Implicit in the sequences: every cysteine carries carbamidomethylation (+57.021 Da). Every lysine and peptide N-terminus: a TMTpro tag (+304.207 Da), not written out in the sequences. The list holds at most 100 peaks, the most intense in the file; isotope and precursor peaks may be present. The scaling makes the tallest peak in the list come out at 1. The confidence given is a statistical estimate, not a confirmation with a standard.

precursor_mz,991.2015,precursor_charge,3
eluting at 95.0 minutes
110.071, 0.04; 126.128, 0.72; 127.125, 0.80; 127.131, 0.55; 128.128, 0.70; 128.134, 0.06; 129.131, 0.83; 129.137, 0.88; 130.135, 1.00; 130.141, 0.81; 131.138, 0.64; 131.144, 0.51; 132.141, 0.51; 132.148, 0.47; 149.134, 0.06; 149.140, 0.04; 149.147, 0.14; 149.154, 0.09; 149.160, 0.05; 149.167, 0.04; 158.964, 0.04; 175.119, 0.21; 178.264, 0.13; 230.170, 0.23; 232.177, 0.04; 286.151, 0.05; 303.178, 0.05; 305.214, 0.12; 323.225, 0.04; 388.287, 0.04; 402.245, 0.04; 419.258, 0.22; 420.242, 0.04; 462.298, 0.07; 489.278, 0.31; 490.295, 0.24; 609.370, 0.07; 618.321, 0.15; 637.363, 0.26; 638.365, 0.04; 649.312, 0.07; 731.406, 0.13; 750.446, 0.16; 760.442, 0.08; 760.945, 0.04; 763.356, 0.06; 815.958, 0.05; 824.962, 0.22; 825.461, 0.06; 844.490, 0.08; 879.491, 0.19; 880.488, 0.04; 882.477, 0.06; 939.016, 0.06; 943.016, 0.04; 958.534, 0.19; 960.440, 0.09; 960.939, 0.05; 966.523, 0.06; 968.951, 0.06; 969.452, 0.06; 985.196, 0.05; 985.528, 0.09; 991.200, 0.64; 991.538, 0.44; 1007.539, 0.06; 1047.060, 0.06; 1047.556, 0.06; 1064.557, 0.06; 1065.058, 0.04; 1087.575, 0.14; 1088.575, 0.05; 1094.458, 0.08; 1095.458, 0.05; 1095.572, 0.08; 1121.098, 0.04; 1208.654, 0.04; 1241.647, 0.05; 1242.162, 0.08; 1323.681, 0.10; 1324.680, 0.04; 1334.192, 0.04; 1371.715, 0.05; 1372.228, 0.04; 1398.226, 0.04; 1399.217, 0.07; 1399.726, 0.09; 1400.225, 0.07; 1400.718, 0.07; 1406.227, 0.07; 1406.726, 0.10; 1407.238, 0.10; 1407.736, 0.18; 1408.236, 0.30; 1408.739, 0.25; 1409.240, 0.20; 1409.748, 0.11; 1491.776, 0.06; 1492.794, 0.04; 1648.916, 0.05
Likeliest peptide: NAFLESELDEKENLLESVQR (99%)
PTMs: only the fixed ones
Molecular formula: C117[13C]14H213N29[15N]4O44
Backbone bonds with an ion: 19 of 19
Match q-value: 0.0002
Observed mass: 2970.583 Da
Fragment annotation: {"126.128": "reporter ion", "127.125": "reporter ion", "127.131": "reporter ion", "128.128": "reporter ion", "128.134": "reporter ion", "129.131": "reporter ion", "129.137": "reporter ion", "130.135": "reporter ion", "130.141": "reporter ion", "131.138": "reporter ion", "131.144": "reporter ion", "132.141": "reporter ion", "132.148": "reporter ion", "175.119": "y1", "286.151": "y2-NH3", "303.178": "y2", "305.214": "tag ion", "402.245": "y3", "419.258": "b1", "462.298": "a2", "489.278": "y4", "490.295": "b2", "609.370": "a3", "618.321": "y5", "637.363": "b3", "638.365": "b3 isotope", "731.406": "y6", "750.446": "b4", "760.442": "y10++", "760.945": "y10++ isotope", "815.958": "y11-H2O++", "824.962": "y11++", "825.461": "y11++ isotope", "844.490": "y7", "879.491": "b5", "880.488": "b5 isotope", "882.477": "y12++", "939.016": "y13++", "943.016": "b11++", "958.534": "y8", "966.523": "b6", "985.196": "precursor-H2O+++", "985.528": "precursor-H2O+++ isotope", "991.200": "precursor+++", "991.538": "precursor+++ isotope", "1007.539": "b12++", "1047.060": "y15++", "1047.556": "y15++ isotope", "1064.557": "b13++", "1065.058": "b13++ isotope", "1087.575": "y9", "1088.575": "y9 isotope", "1095.572": "b7", "1121.098": "b14++", "1208.654": "b8", "1241.647": "y18++", "1323.681": "b9", "1324.680": "b9 isotope", "1648.916": "y11"}

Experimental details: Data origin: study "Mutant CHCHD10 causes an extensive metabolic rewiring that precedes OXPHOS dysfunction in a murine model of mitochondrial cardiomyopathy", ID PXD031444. Taxonomy: Mus musculus. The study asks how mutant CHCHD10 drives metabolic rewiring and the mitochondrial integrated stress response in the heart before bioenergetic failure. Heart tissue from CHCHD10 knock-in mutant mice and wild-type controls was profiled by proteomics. The sample: material: heart. Protease: trypsin. How were the spectra acquired? On Orbitrap Fusion Lumos, using HCD.